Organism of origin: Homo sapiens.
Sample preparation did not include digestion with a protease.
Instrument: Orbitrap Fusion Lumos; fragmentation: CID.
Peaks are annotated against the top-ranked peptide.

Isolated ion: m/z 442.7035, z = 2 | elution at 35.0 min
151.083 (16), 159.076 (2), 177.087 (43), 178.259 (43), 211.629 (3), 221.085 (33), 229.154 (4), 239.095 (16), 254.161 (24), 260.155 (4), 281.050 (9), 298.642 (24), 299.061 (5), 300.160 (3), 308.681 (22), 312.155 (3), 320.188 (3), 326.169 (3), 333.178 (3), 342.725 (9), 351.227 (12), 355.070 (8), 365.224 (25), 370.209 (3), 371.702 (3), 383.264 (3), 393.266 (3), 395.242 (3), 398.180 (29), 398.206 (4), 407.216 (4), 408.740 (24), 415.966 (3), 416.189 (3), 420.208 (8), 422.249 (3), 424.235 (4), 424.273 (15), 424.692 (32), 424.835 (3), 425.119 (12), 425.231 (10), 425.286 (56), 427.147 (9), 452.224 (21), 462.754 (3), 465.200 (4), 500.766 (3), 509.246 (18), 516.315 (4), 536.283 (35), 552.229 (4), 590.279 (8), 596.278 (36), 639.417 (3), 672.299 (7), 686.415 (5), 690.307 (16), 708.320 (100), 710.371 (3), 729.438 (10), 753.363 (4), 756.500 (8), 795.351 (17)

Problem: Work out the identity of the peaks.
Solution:
177.09  y2 +SA
333.18  y4 +GV
420.21  y5 +S
465.20  b4
552.23  b5 +S
708.32  b7 +GV
795.35  b8 +S
159.08  y2-H2O
590.28  y7-H2O
690.31  b7-H2O

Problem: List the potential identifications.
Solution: FESTSGVSA, 99%